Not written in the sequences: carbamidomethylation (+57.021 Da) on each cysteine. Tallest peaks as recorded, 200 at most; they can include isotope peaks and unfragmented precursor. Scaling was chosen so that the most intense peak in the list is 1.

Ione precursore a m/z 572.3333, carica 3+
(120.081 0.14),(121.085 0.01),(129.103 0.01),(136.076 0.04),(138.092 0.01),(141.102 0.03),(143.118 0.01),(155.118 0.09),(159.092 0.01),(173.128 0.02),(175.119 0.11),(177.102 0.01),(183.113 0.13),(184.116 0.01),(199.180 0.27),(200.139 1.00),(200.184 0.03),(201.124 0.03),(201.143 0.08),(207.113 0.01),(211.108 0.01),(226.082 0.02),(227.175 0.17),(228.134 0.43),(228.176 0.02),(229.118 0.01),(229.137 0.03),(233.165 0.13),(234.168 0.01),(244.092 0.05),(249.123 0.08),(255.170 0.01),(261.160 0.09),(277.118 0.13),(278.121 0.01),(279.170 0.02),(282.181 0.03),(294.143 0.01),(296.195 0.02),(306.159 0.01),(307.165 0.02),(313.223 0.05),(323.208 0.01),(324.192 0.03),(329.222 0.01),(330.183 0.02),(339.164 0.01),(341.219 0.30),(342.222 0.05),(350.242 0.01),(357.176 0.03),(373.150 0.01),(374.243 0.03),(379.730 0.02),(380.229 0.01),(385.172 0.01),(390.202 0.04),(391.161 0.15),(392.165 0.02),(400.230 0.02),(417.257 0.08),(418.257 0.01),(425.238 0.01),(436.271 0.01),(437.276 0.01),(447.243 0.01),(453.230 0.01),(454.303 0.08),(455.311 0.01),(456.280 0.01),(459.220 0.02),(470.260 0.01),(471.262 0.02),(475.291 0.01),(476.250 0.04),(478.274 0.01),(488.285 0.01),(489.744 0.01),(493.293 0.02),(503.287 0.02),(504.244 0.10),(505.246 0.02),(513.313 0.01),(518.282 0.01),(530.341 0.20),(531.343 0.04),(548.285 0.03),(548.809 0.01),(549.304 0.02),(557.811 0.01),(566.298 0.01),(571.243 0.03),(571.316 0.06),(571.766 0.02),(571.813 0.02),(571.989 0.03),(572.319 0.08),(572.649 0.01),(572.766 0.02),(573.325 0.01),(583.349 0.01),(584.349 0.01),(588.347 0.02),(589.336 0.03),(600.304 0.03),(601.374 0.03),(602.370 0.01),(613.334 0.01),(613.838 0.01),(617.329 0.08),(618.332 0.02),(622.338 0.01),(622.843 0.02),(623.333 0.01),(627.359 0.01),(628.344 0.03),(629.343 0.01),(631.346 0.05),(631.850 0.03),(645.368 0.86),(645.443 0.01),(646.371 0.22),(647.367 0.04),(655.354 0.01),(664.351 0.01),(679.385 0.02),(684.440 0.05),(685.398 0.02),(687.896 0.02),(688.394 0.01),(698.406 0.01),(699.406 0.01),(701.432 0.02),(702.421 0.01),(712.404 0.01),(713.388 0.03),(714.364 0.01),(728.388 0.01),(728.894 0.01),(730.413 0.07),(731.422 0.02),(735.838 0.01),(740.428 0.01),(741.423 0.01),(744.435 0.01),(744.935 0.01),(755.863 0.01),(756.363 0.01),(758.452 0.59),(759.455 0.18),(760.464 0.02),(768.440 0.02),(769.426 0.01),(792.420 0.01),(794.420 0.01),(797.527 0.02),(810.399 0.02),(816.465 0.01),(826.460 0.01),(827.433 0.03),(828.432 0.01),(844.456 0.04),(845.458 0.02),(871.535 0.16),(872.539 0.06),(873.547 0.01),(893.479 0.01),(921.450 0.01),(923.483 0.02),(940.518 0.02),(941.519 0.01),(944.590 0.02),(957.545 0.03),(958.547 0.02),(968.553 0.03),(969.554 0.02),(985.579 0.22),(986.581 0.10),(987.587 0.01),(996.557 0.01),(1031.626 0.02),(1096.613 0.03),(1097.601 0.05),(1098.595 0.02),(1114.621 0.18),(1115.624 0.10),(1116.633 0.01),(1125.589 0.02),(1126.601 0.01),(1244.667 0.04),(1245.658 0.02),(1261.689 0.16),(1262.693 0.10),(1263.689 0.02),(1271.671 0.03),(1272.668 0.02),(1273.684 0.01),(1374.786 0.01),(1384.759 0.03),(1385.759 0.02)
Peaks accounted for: 175.119 is y1 +R; 417.257 is y2 +K(+114.04); 530.341 is y3 +L; 645.368 is y4 +D; 758.452 is y5 +I; 379.730 is y5 2+; 871.535 is y6 +L; 436.271 is y6 2+; 985.579 is y7 +N; 493.293 is y7 2+; 1114.621 is y8 +E; 557.811 is y8 2+; 1261.689 is y9 +F; 631.346 is y9 2+; 1374.786 is y10 +I; 687.896 is y10 2+; 744.435 is y11 2+ +L; 228.134 is b2 +NL; 341.219 is b3 +L; 454.303 is b4 +I; 601.374 is b5 +F; 730.413 is b6 +E; 844.456 is b7 +N; 957.545 is b8 +L; 400.230 is y2-NH3; 513.313 is y3-NH3; 627.359 is y4-H2O; 628.344 is y4-NH3; 741.423 is y5-NH3; 968.553 is y7-NH3; 1096.613 is y8-H2O; 1097.601 is y8-NH3; 548.809 is y8-H2O 2+; 549.304 is y8-NH3 2+; 1244.667 is y9-NH3; 622.338 is y9-H2O 2+; 211.108 is b2-NH3; 323.208 is b3-H2O; 324.192 is b3-NH3; 437.276 is b4-NH3; 584.349 is b5-NH3; 712.404 is b6-H2O; 713.388 is b6-NH3; 827.433 is b7-NH3; 940.518 is b8-NH3; 200.139 is a2; 313.223 is a3; 702.421 is a6; 816.465 is a7; 199.180 is internal-LL-CO; 201.124 is internal-ID-CO; 226.082 is internal-EN-H2O; 227.175 is internal-LL; 229.118 is internal-ID; 233.165 is internal-IF-CO; 244.092 is internal-EN; 249.123 is internal-FE-CO; 261.160 is internal-IF; 277.118 is internal-FE; 339.164 is internal-ENL-H2O; 357.176 is internal-ENL; 373.150 is internal-FEN-H2O; 374.243 is internal-LIF; 390.202 is internal-IFE; 391.161 is internal-FEN; 470.260 is internal-ENLI; 471.262 is internal-DLK(+114.04); 503.287 is internal-LIFE; 504.244 is internal-IFEN; 120.081 is immonium F; 121.085 is immonium F isotope; 200.184 is internal-LL-CO isotope; 201.143 is a2 isotope; 228.176 is internal-LL isotope; 229.137 is b2 isotope; 234.168 is internal-IF-CO isotope; 278.121 is internal-FE isotope; 342.222 is b3 isotope; 380.229 is y5 2+ isotope; 392.165 is internal-FEN isotope; 418.257 is y2 isotope; 455.311 is b4 isotope; 505.246 is internal-IFEN isotope; 531.343 is y3 isotope; 602.370 is b5 isotope; 629.343 is y4-NH3 isotope; 631.850 is y9 2+ isotope; 646.371 is y4 isotope; 647.367 is y4 2nd isotope; 688.394 is y10 2+ isotope; 731.422 is b6 isotope; 744.935 is y11 2+ isotope; 759.455 is y5 isotope; 760.464 is y5 2nd isotope; 828.432 is b7-NH3 isotope; 845.458 is b7 isotope; 872.539 is y6 isotope; 873.547 is y6 2nd isotope; 941.519 is b8-NH3 isotope; 958.547 is b8 isotope; 969.554 is y7-NH3 isotope; 986.581 is y7 isotope; 987.587 is y7 2nd isotope; 1098.595 is y8-NH3 isotope; 1115.624 is y8 isotope; 1116.633 is y8 2nd isotope; 1245.658 is y9-NH3 isotope; 1262.693 is y9 isotope; 1263.689 is y9 2nd isotope
Top hit: NLLIFENLIDLK(+114.04)R
Certainty: 0.99
Modifications: a diglycine remnant of ubiquitin on K12
Molecular formula: C78H131N21O22
Error: +0.2 ppm
Share of listed intensity explained: 81%
Bond coverage: 11 of 12
Taxon: Homo sapiens
Precursor neutral mass: 1713.978 Da
Residues whose order the peaks leave open: N1-L2

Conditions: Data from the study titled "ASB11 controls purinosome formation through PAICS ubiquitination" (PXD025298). Source organism: Homo sapiens. Sample details: material: kidney cells; treatment: proteasome inhibitor MG132; dose: 1 mM; time: 16 hours; medium: SILAC DMEM with 10% dialyzed fetal bovine serum; extract: K-ε-GG ubiquitin remnant peptide enrichment; method: SILAC (heavy Arg10/Lys6 vs light), Orbitrap Elite; silac mix: ASB11 overexpression (heavy) vs empty vector (light). The protease here was trypsin. MS2 fragmentation method: HCD.